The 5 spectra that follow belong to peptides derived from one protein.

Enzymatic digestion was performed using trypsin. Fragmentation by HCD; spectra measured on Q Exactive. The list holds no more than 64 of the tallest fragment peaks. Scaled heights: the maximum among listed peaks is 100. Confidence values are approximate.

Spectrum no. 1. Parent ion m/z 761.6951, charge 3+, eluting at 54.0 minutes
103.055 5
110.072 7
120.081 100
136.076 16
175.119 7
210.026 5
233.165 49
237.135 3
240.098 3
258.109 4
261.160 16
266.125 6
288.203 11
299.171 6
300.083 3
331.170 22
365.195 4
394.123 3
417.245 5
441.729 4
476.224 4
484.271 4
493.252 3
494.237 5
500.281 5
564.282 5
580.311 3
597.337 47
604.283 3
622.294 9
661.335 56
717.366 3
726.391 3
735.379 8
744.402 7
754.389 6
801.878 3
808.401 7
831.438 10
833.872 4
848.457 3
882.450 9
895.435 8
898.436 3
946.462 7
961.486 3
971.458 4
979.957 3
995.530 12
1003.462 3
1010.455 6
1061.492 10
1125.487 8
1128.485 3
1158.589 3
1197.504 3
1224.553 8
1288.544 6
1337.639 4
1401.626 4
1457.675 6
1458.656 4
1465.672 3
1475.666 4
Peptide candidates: {"FLEQVHQLYDDSFPM(+15.99)EIR": "confident, 99%"}
What each peak is: y_1 175.119, y_2 288.203, y_3 417.245, y_4 564.282, y_5 661.335, y_5^2 331.170, y_6 808.401, y_7 895.435, y_8 1010.455, y_9 1125.487, y_10 1288.544, y_11 1401.626, y_13^2 833.872, b_2 261.160, b_6 754.389, b_7 882.450, b_7^2 441.729, b_8 995.530, b_9 1158.589, b_12 1475.666, y_4-CH4SO 500.281, y_5-CH4SO 597.337, y_5-CH4SO^2 299.171, y_6-CH4SO 744.402, y_7-CH4SO 831.438, y_8-CH4SO 946.462, y_9-CH4SO 1061.492, y_10-CH4SO 1224.553, y_11-CH4SO 1337.639, y_13-CH4SO^2 801.878, y_16-NH3^2 1003.462, b_12-H2O 1457.675, b_12-NH3 1458.656, a_2 233.165, a_6 726.391, int. VH 237.135, int. EQ-H2O 240.098, int. EQ 258.109, int. HQ 266.125, int. QVH 365.195, int. YDD 394.123, int. QVHQ 493.252, int. EQVH 494.237, imm(H) 110.072, imm(F) 120.081, imm(Y) 136.076

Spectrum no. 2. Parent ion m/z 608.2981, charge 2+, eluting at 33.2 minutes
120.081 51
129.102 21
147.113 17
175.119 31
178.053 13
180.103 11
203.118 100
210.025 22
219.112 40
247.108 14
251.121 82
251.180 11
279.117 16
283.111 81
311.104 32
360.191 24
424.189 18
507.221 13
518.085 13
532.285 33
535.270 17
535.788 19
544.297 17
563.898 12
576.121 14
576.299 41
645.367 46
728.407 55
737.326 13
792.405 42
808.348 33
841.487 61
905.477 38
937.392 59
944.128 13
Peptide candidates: {"M(+15.99)YLM(+15.99)LDNKR": "confident, 99%"}
What each peak is: y_1 175.119, y_4 532.285, y_5 645.367, y_6 792.405, y_7 905.477, b_2 311.104, b_3 424.189, y_6-CH4SO 728.407, y_7-CH4SO 841.487, b_2-CH4SO 247.108, b_3-CH4SO 360.191, a_2 283.111, precursor-CH4SO^2 576.299

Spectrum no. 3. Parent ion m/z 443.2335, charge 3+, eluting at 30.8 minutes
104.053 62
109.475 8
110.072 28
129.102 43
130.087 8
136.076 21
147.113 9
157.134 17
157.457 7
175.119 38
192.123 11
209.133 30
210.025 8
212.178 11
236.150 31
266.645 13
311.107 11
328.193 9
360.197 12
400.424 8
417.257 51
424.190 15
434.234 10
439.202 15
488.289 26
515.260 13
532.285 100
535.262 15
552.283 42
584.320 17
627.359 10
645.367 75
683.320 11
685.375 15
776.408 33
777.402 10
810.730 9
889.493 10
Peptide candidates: {"KM(+15.99)YLMLDNKR": "confident, 99%"}
What each peak is: y_1 175.119, y_3 417.257, y_3^2 209.133, y_4 532.285, y_4^2 266.645, y_5 645.367, y_6 776.408, y_7 889.493, b_3 439.202, b_4 552.283, b_5 683.320, y_4-NH3 515.260, y_5-H2O 627.359, b_4-CH4SO 488.289, b_4-NH3 535.262, int. M(+15.99)Y 311.107, int. M(+15.99)YL 424.190, imm(M) 104.053, imm(Y) 136.076

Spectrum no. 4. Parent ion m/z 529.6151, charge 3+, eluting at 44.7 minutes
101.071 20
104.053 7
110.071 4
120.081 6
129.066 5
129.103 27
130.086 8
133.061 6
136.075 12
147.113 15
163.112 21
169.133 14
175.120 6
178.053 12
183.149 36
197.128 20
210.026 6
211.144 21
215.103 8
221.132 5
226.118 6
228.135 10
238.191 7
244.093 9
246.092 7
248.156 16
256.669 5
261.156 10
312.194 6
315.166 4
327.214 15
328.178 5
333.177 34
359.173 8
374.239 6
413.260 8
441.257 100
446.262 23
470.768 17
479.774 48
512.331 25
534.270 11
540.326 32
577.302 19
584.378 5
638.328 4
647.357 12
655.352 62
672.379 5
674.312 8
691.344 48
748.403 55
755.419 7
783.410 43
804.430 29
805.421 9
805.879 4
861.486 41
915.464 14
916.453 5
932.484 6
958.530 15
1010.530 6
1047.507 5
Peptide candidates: {"RGLNVDQLNMLGEK": "confident, 99%"}
What each peak is: y_1 147.113, y_3 333.177, y_4 446.262, y_5 577.302, y_6 691.344, y_7 804.430, y_8 932.484, y_9 1047.507, b_3 327.214, b_4 441.257, b_4^2 221.132, b_5 540.326, b_6 655.352, b_6^2 328.178, b_7 783.410, b_9 1010.530, y_1-H2O 129.103, y_1-NH3 130.086, y_3-H2O 315.166, y_6-NH3 674.312, y_8-NH3 915.464, b_6-NH3 638.328, a_4 413.260, a_5 512.331, a_7 755.419, int. VD 215.103, int. LN 228.135, int. DQ 244.093, int. NM 246.092, int. LNM 359.173, imm(Q) 101.071, imm(M) 104.053

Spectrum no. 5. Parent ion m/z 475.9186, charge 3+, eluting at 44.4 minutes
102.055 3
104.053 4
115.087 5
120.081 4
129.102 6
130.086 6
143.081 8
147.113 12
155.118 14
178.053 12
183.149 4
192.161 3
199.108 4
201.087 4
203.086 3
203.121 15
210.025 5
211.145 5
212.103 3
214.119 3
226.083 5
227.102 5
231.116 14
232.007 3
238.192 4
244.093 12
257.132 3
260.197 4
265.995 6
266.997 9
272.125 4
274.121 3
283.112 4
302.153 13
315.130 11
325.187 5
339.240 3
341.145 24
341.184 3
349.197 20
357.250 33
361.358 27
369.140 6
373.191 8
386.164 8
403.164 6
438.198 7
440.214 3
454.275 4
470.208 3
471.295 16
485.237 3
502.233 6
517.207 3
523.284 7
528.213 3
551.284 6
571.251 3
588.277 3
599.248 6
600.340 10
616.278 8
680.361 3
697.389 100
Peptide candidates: {"VMAAENIPENPLK": "confident, 99%"}
What each peak is: y_1 147.113, y_2 260.197, y_3 357.250, y_4 471.295, y_5 600.340, y_6 697.389, y_6^2 349.197, b_2 231.116, b_3 302.153, b_4 373.191, b_5 502.233, b_6 616.278, y_1-H2O 129.102, y_1-NH3 130.086, y_3-H2O 339.240, y_6-NH3 680.361, b_6-NH3 599.248, a_2 203.121, int. AA-CO 115.087, int. AA 143.081, int. IP-CO 183.149, int. PE-CO 199.108, int. AE 201.087, int. MA 203.086, int. IP 211.145, int. NP 212.103, int. EN-H2O 226.083, int. PE 227.102, int. EN 244.093, int. AAE 272.125, int. MAA 274.121, int. AEN 315.130, int. NIP 325.187, int. PEN 341.145, int. MAAE 403.164, int. PENP 438.198, int. PENPL 551.284, imm(E) 102.055, imm(M) 104.053

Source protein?
Signal transducer and activator of transcription 1-alpha/beta (STAT1, P42224).

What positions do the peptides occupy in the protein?
FLEQVHQLYDDSFPMEIR (14-31), KMYLMLDNKR (201-210), MYLMLDNKR (202-210), RGLNVDQLNMLGEK (512-525), VMAAENIPENPLK (653-665).

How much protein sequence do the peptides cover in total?
55 of its 750 residues (7%).